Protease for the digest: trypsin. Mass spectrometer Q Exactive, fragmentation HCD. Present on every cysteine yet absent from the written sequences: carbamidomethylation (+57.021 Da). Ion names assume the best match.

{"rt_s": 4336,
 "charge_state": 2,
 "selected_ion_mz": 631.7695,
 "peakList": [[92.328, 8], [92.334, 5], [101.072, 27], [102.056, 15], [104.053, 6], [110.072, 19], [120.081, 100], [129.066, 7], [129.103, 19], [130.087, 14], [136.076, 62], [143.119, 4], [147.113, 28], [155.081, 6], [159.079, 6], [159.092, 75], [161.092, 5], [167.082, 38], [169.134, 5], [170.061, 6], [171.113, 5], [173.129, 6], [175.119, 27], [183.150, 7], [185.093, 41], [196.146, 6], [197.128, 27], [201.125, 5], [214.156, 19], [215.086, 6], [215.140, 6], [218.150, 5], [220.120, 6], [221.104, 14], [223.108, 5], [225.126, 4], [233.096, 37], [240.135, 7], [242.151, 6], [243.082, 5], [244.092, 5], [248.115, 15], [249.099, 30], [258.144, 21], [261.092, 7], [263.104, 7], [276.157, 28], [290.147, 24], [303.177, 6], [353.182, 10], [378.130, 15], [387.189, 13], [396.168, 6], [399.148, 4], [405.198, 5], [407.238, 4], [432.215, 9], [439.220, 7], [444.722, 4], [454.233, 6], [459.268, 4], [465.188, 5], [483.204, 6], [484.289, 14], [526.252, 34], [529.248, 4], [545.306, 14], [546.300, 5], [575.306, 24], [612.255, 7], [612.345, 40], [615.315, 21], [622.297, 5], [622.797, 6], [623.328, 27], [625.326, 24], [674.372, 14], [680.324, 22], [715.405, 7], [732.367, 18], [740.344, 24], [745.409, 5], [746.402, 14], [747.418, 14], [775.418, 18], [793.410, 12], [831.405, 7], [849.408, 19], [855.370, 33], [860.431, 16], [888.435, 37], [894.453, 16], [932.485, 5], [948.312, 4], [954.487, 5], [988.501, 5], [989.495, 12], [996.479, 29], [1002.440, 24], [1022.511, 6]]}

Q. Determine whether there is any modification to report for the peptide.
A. No reportable modification.

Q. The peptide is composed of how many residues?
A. A total of 10 residues.

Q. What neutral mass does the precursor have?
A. The expression (m/z − 1.00728) × 2 evaluates to 1261.524 Da.

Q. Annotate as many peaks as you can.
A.
* 120.081 = Imm-F
* 136.076 = Imm-Y
* 233.096 = a2
* 526.252 = y4
* 855.370 = y7
* 276.157 = y2
* 147.113 = y1
* 625.326 = y5
* 1002.440 = y8
* 740.344 = y6
* 258.144 = y2-H2O
* 129.103 = y1-H2O
* 378.130 = internal-FDD
* 102.056 = a1
* 130.087 = y1-NH3
* 439.220 = y3
* 261.092 = b2
* 104.053 = Imm-M
* 243.082 = b2-H2O

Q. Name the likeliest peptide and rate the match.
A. EMFDDVSYEK (confidence 99%)
Probable co-eluting peptide: QLQTLFQEEK (2+), giving b2 242.151, y3 405.198, y5 680.324, y6 793.410, y7 894.453, y8 1022.511